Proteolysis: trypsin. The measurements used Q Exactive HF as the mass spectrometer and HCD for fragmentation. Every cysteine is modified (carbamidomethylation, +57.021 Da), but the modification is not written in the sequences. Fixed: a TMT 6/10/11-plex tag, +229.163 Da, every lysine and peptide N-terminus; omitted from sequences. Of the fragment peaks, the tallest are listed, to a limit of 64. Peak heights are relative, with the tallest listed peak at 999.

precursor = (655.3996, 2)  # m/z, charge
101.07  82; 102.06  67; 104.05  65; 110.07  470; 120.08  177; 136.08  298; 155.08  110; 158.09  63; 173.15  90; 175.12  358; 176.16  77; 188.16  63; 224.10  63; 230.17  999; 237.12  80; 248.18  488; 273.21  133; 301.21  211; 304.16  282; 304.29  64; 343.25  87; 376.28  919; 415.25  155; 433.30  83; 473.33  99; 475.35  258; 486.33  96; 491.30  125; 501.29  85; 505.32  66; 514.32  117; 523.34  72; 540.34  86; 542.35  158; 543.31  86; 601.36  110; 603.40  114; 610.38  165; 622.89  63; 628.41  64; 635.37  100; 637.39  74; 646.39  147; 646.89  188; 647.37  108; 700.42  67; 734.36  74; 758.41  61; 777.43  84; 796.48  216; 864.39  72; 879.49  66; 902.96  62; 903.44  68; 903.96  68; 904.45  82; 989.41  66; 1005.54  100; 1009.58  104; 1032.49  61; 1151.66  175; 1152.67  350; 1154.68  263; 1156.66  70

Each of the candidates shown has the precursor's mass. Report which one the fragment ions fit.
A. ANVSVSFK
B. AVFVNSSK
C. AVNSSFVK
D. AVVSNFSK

A fits best.

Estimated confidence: high
Ion assignments:
immonium F	120.08
cleaved tag	230.17
a1	273.21
b1	301.21
y1	376.28
b2	415.25
a3	486.33
b3	514.32
y2	523.34
y3	610.38
parent-H2O²⁺	646.39
parent-NH3²⁺	646.89
b5	700.42
y5	796.48